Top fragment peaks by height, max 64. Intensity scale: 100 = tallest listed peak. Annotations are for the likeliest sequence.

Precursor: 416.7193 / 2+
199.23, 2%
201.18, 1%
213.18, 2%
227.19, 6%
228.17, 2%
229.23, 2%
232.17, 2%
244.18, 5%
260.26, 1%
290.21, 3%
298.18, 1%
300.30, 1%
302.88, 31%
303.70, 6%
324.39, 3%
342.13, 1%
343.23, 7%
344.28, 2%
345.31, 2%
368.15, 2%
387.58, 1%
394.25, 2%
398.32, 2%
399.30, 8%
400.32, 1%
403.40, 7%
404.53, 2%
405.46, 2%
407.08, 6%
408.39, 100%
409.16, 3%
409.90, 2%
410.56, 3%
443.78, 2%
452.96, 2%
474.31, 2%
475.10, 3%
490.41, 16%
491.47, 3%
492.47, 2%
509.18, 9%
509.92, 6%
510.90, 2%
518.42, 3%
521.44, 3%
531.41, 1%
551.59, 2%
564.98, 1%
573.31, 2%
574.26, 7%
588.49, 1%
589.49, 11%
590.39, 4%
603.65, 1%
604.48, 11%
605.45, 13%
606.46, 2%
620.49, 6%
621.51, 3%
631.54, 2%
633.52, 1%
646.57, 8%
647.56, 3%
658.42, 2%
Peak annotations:
mz,ion
244.18,b2
290.21,y2
343.23,b3
403.40,y3
404.53,y3 iso1
490.41,y4
491.47,y4 iso1
589.49,y5
590.39,y5 iso1
646.57,y6
647.56,y6 iso1
Top candidate: WGVSLDR (confidence 99%)
Chemical formula: C37H57N11O11; Calculated monoisotopic mass: 831.4239 Da; Mass error: +0.2 ppm; Intensity explained: 19%; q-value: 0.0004; Measured neutral mass: 831.424 Da

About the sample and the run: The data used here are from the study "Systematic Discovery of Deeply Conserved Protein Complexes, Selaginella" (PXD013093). Sample species: Selaginella moellendorffii. Conditions of this sample: run type: fraction series; material: green tissue; extract: native protein extract, size exclusion chromatography; fraction: SEC fraction 05. For digestion, trypsin was used. The mass spectrometer was Orbitrap Fusion Lumos. Fragment tolerance: 0.5 m/z.